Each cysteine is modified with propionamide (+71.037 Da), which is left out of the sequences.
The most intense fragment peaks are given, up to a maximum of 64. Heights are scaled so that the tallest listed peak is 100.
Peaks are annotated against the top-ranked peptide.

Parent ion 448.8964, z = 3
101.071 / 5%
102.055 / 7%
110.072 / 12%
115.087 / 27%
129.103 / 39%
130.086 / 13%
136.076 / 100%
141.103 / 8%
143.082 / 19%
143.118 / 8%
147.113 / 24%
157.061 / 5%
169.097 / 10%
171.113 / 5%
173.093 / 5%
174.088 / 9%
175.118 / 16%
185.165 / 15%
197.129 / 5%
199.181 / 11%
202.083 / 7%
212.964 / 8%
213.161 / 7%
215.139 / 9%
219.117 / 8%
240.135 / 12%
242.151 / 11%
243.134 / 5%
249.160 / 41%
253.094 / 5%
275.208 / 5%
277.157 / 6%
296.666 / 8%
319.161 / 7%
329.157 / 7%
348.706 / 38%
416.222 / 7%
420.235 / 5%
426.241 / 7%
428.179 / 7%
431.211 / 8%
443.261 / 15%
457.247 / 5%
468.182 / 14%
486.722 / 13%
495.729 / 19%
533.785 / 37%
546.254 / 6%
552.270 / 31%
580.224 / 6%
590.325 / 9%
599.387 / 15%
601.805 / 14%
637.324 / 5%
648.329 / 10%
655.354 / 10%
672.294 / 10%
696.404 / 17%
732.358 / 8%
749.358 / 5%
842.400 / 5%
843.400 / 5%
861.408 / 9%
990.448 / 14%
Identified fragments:
immonium E	102.055
a2	115.087
y1-18	129.103
y1-17	130.086
b2	143.082
y1	147.113
b3	242.151
y7(2+)	431.211
y8-18(2+)	486.722
y8(2+)	495.729
y9(2+)	552.270
y10(2+)	601.805
y11(2+)	637.324
y6	732.358
y7-18	843.400
y7	861.408
y8	990.448
Best candidate: AAVIEENGREEK
Conf.: 99%
Elemental formula: C55H93N17O22 | Error: -0.5 ppm | Bonds covered: 7 of 11 | Organism: Bos taurus | Order not fixed by the main ion series: N7-E11

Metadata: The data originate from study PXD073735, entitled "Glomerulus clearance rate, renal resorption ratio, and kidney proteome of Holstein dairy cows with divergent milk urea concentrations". Source organism: Bos taurus. Digestion protease: trypsin. Data acquired on Q Exactive HF.